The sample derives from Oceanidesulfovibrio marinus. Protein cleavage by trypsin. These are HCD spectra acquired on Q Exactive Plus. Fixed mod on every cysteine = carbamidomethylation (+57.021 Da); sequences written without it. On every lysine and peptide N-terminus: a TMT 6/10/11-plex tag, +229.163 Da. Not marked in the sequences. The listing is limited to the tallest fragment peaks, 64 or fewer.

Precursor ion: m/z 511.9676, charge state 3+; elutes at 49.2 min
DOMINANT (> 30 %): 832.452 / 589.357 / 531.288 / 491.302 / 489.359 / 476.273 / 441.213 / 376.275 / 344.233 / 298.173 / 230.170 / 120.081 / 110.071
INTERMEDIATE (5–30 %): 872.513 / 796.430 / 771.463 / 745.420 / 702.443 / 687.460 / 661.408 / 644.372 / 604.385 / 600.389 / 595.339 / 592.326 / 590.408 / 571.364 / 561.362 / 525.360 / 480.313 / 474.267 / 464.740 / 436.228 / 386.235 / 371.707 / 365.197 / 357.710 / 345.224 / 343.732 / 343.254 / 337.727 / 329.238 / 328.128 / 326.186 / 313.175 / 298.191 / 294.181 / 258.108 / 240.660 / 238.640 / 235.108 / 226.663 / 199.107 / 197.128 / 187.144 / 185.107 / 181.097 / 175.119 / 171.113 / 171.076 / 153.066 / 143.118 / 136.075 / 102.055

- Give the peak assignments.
  175.119 = y1; 345.224 = y3; 474.267 = y4; 531.288 = y5; 644.372 = y6; 745.420 = y7; 832.452 = y8; 329.238 = b1; 476.273 = b2; 589.357 = b3; 702.443 = b4; 525.360 = b3-CH4SO; 771.463 = b5-H2O; 872.513 = b6-H2O; 561.362 = a3; 258.108 = internal GEA; 102.055 = immonium E; 230.170 = intact tag

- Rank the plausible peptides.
  1) VM[Oxidation]LLSTLGEAVR - 99%

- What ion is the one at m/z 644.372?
  The signal at m/z 644.372 corresponds to y6, namely the last 6 residues (LGEAVR), charge 1+.